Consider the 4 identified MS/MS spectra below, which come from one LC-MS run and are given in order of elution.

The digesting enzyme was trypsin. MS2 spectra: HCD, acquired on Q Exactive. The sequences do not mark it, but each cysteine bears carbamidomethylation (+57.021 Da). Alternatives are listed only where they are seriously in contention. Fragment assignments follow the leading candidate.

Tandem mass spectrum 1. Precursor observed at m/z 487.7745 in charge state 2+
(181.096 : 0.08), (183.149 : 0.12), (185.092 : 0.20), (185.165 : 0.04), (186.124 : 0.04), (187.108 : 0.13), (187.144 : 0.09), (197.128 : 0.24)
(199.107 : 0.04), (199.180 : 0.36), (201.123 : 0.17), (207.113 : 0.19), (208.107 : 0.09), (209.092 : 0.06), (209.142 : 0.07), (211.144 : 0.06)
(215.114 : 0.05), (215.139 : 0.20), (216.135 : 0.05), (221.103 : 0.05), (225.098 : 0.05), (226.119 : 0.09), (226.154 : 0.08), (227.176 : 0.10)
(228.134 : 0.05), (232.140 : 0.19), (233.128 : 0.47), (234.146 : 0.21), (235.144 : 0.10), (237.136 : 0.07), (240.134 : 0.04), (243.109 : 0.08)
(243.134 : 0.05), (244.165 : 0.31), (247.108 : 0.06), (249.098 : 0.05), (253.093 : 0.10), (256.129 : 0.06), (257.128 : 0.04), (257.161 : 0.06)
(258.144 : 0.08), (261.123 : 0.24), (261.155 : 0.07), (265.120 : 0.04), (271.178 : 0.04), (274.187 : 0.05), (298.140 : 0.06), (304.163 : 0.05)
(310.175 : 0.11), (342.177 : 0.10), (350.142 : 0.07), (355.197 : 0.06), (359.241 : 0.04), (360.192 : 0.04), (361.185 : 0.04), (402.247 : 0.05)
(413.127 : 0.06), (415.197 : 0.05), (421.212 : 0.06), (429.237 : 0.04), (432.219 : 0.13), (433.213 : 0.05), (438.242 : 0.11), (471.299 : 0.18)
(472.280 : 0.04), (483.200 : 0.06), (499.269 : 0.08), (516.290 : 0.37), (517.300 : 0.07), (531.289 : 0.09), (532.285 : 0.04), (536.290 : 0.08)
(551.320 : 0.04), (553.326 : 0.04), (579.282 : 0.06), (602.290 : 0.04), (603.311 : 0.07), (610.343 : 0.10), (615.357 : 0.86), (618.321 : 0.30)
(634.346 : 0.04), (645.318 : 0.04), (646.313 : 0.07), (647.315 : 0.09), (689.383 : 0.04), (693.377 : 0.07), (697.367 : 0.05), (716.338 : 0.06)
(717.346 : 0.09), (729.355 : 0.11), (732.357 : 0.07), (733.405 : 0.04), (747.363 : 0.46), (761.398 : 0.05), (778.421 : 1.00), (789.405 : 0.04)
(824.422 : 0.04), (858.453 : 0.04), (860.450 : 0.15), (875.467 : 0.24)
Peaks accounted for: 778.421 y6+, 615.357 y5+, 516.290 y4+, 197.128 b2+, 875.467 y7+, 438.242 y7++, 342.177 int VNQ, 257.161 y2-NH3+, 761.398 y6-NH3+, 274.187 y2+, 402.247 y3+, 360.192 b3+, 858.453 y7-NH3+, 602.290 int PYVNQ
Matches: {"VPYVNQVR": "99%"}
Elemental formula: C44H71N13O12; Calculated mass: 973.5345 Da; Matched intensity: 28%; Precursor neutral mass: 973.534 Da

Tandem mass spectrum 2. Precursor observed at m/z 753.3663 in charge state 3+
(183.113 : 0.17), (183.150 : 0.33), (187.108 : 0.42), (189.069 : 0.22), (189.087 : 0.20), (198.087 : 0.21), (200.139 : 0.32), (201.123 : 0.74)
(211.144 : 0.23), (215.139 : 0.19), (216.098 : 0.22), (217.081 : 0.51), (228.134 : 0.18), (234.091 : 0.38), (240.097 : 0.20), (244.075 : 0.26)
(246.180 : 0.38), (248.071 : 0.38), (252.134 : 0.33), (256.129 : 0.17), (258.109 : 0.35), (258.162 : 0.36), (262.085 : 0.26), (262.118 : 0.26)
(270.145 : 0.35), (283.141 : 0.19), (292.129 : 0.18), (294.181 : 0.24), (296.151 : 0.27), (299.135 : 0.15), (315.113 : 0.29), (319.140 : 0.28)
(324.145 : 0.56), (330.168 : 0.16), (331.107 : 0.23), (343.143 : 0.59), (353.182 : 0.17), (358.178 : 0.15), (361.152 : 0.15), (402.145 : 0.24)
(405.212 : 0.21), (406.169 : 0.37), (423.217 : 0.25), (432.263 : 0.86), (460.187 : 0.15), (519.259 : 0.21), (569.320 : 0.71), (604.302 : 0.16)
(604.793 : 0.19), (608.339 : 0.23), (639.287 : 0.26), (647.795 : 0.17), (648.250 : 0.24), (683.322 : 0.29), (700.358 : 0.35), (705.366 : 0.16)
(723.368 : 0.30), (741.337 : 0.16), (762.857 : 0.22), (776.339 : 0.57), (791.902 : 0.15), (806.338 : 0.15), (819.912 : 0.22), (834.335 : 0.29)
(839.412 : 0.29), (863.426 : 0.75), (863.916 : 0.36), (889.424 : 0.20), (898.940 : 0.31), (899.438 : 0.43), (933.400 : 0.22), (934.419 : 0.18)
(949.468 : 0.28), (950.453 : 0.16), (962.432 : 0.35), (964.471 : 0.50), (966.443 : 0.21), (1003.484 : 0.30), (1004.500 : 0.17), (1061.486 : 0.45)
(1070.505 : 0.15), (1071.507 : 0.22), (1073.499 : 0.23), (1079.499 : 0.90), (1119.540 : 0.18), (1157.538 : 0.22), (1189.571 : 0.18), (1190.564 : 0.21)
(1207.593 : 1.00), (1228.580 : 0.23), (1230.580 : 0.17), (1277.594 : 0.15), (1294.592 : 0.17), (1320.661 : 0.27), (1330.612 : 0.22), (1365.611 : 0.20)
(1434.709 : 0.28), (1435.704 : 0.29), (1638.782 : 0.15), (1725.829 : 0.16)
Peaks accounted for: 1207.593 y9+, 1079.499 y8+, 432.263 y3+, 863.426 y6+, 201.123 b2+, 569.320 y4+, 343.143 b3-H2O+, 964.471 y7+, 1061.486 y8-H2O+, 899.438 y15++ iso1, 246.180 y2+, 406.169 int SGFN, 700.358 y5+, 898.940 y15++, 1435.704 y11+ iso1, 683.322 y5-NH3+, 949.468 y16++, 1434.709 y11+, 319.140 int GFN, 1320.661 y10+, 639.287 b12-NH3++, 423.217 int HWV, 819.912 y13++, 216.098 int ASG, 1190.564 y9-NH3+, 198.087 int ASG-H2O, 292.129 int SGF, 1189.571 y9-H2O+, 183.113 b2-H2O+, 1294.592 b12+, 604.302 y9++, 1725.829 y14+, 1277.594 b12-NH3+, 806.338 b8-H2O+, 1638.782 y13+, 361.152 b3+
Matches: {"LSCTASGFNIKDTYMHWVK": "99%"}
Elemental formula: C101H152N26O29S2; Calculated mass: 2257.0660 Da; Matched intensity: 45%; Precursor neutral mass: 2257.077 Da

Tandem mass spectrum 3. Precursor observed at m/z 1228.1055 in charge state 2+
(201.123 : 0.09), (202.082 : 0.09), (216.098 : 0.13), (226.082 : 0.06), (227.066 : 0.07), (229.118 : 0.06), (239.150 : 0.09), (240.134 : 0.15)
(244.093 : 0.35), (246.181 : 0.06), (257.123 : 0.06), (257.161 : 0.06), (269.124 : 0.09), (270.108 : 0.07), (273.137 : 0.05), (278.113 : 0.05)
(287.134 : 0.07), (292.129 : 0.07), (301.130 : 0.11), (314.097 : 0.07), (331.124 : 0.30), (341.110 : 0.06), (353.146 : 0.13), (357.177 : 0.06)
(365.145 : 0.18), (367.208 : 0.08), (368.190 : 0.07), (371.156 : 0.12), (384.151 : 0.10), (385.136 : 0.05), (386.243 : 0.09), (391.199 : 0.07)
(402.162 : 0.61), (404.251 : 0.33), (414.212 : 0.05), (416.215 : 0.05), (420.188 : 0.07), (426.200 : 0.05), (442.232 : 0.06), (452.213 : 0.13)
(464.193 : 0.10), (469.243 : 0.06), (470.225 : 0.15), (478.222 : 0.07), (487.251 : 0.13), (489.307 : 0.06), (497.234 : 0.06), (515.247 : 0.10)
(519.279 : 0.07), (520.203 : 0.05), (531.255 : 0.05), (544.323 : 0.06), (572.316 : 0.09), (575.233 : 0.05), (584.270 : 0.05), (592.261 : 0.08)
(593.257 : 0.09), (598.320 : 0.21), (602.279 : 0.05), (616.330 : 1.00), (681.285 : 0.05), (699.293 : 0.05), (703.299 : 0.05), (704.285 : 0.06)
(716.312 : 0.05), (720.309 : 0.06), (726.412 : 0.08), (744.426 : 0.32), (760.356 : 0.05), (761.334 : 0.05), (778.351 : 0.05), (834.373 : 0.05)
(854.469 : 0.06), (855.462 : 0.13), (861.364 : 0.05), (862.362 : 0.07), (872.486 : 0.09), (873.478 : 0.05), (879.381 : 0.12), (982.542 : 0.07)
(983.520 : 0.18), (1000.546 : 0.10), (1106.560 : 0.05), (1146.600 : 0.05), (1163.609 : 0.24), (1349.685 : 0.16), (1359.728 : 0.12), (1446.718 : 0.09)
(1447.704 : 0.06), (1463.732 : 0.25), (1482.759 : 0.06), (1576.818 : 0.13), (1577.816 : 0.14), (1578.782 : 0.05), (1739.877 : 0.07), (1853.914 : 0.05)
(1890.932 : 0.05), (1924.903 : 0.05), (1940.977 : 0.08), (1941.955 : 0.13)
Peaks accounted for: 616.330 y6+, 402.162 b4+, 244.093 int QD, 404.251 y4+, 744.426 y7+, 331.124 int SQD, 1463.732 y12+, 1163.609 y10+, 598.320 y6-H2O+, 983.520 y9-NH3+, 365.145 int SNY, 1349.685 y11+, 470.225 int PDGTV, 1577.816 y13+ iso1, 487.251 a5+, 1576.818 y13+, 216.098 int SQ, 855.462 y8-NH3+, 879.381 b8+, 371.156 int PDGT, 301.130 int NW, 1000.546 y9+, 515.247 b5+, 384.151 b4-H2O+, 464.193 int NWY, 872.486 y8+, 201.123 int IS, 202.082 int SN, 269.124 b3-H2O+, 1446.718 y12-NH3+, 386.243 y4-H2O+, 726.412 y7-H2O+, 270.108 b3-NH3+, 391.199 int NYL, 1739.877 y14+, 420.188 int YQQ, 292.129 int YQ, 519.279 y5+, 982.542 y9-H2O+, 287.134 b3+, 862.362 b8-NH3+, 229.118 int DI, 257.161 int QK, 469.243 int QKPD, 246.181 y2+, 854.469 y8-H2O+, 357.177 int QDI, 497.234 b5-H2O+, 257.123 int QQ, 414.212 int LNW, 278.113 int NY, 385.136 b4-NH3+, 273.137 int NW-CO, 699.293 b7-NH3+, 602.279 b6+, 1853.914 y15+, 584.270 b6-H2O+
Matches: {"ASQDISNYLNWYQQKPDGTVK": "99%"}
Elemental formula: C109H163N29O36; Calculated mass: 2454.1816 Da; Matched intensity: 73%; Precursor neutral mass: 2454.196 Da

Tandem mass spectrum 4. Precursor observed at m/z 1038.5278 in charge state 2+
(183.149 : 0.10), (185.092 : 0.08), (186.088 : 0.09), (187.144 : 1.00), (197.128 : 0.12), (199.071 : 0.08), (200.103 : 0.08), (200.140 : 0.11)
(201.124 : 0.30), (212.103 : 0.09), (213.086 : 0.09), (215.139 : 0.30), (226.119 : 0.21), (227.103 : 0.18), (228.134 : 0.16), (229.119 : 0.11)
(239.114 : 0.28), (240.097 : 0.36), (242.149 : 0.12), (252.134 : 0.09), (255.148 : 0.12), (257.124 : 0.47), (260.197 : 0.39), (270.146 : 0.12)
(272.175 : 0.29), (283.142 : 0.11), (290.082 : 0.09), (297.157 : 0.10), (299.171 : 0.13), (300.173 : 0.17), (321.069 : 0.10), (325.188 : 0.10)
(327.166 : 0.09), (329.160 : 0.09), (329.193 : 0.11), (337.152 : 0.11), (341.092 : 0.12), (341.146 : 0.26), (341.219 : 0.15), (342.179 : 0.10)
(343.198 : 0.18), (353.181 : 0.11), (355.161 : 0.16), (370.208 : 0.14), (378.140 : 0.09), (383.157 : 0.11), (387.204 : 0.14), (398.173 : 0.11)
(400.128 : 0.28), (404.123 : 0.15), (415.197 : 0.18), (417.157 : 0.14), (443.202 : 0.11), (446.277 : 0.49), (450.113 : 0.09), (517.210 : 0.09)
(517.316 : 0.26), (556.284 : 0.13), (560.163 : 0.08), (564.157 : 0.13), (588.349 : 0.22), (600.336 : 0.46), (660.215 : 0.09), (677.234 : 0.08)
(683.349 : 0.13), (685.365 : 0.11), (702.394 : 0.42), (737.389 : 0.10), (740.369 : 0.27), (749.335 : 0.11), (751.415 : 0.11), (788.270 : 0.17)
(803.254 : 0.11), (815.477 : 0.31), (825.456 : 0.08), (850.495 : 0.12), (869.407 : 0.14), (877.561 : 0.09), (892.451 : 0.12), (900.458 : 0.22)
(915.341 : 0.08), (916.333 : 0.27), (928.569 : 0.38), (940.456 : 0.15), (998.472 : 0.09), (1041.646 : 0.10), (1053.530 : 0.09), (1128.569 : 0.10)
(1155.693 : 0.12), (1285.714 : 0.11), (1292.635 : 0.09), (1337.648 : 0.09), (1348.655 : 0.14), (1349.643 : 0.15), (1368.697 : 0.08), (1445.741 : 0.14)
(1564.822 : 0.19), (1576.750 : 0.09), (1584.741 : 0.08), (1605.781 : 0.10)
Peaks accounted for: 600.336 y5+, 260.197 y2+, 201.124 b2+, 900.458 y7+, 387.204 b3+, 1348.655 y11+, 1128.569 y9+, 737.389 y6+
Matches: {"SIWLDLGYIDYHPDQIK": "90%"}
Elemental formula: C98H142N22O28; Calculated mass: 2075.0364 Da; Matched intensity: 11%; Precursor neutral mass: 2075.041 Da
Probable co-eluting peptide: TIQQCCENILLNAAWLK, charge 2, m/z 1038.02; its peaks: 215.139 b2+, 343.198 b3+, 446.277 y3+, 517.316 y4+, 588.349 y5+, 702.394 y6+, 815.477 y7+, 1041.646 y9+, 1155.693 y10+